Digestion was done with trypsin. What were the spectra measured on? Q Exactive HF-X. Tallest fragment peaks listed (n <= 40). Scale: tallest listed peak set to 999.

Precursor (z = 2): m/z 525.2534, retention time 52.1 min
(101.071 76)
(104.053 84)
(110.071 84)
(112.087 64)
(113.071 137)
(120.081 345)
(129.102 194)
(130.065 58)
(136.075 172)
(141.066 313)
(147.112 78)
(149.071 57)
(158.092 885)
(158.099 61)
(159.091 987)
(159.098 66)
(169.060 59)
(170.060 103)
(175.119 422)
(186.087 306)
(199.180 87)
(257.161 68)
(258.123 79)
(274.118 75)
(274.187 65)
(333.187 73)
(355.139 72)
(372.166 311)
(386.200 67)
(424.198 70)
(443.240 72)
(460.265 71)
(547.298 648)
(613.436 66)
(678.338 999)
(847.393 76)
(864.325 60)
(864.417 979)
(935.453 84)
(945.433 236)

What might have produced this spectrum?
NAWMSWVR [very high, 99%]

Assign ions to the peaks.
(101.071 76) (none)
(104.053 84) (imm. M)
(110.071 84) (none)
(112.087 64) (imm. R-NH3)
(113.071 137) (none)
(120.081 345) (none)
(129.102 194) (none)
(130.065 58) (none)
(136.075 172) (none)
(141.066 313) (none)
(147.112 78) (none)
(149.071 57) (none)
(158.092 885) (a2)
(158.099 61) (none)
(159.091 987) (imm. W)
(159.098 66) (none)
(169.060 59) (b2-NH3)
(170.060 103) (none)
(175.119 422) (y1)
(186.087 306) (b2)
(199.180 87) (none)
(257.161 68) (y2-NH3)
(258.123 79) (internal AW)
(274.118 75) (internal SW)
(274.187 65) (y2)
(333.187 73) (none)
(355.139 72) (b3-NH3)
(372.166 311) (b3)
(386.200 67) (none)
(424.198 70) (y6-NH3++)
(443.240 72) (y3-NH3)
(460.265 71) (y3)
(547.298 648) (y4)
(613.436 66) (none)
(678.338 999) (y5)
(847.393 76) (y6-NH3)
(864.325 60) (none)
(864.417 979) (y6)
(935.453 84) (y7)
(945.433 236) (none)

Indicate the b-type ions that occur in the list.
b2 and b3.